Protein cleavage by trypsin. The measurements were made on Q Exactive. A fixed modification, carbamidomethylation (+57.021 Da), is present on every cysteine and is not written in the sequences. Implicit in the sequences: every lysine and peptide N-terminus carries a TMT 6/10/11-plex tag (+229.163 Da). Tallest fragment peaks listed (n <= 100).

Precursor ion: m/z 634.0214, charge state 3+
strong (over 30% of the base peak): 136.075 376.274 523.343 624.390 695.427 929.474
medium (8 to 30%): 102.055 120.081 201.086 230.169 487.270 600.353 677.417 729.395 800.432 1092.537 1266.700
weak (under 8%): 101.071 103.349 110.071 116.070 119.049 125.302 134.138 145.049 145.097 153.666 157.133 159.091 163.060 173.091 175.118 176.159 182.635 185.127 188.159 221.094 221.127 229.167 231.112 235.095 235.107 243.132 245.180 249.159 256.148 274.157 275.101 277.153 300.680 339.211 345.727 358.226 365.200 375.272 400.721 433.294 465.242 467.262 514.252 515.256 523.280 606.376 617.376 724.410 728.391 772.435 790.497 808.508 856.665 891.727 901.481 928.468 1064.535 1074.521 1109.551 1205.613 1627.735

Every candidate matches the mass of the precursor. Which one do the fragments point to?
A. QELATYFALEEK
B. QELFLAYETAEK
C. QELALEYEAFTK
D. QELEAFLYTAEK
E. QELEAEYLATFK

Answer E: QELEAEYLATFK.

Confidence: very strong, 99%
Peak assignments:
101.071: imm(Q)
102.055: imm(E)
120.081: imm(F)
136.075: imm(Y)
145.097: internal AT-CO
157.133: internal LA-CO
173.091: internal AT
185.127: internal LA
201.086: internal EA
230.169: cleaved tag
243.132: internal EL
249.159: internal YL-CO
277.153: internal YL
339.211: y4-H2O^2+
358.226: b1
376.274: y1
487.270: b2
523.343: y2
600.353: b3
606.376: y3-H2O
624.390: y3
677.417: y4-H2O
695.427: y4
729.395: b4
772.435: a5
790.497: y5-H2O
800.432: b5
808.508: y5
901.481: a6
929.474: b6
1074.521: b7-H2O
1092.537: b7
1205.613: b8